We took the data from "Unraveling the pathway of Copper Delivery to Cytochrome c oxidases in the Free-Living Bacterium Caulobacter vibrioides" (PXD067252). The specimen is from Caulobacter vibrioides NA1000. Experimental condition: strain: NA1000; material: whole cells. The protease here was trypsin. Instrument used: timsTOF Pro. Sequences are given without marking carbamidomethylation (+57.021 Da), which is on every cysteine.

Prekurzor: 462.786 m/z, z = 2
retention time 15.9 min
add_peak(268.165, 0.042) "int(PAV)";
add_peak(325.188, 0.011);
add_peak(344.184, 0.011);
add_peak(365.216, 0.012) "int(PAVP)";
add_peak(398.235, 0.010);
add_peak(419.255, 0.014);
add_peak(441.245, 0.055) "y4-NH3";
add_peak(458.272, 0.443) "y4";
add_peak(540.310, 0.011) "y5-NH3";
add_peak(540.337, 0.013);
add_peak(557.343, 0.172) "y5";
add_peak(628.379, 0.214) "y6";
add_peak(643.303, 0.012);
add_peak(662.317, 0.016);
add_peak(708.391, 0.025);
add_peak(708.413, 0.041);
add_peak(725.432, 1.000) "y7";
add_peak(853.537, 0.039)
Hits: {"AKPAVPVSR": "99%"}
Modified residues: none | Elemental formula: C41H73N13O11 | Monoisotopic mass: 923.5553 Da | Bonds covered: 4 of 8 | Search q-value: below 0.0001 | Source protein: ROS/MUCR transcriptional regulator (CCNA_01418, A0A0H3C7B0) | Residues: 68-76 | Observed mass: 923.557 Da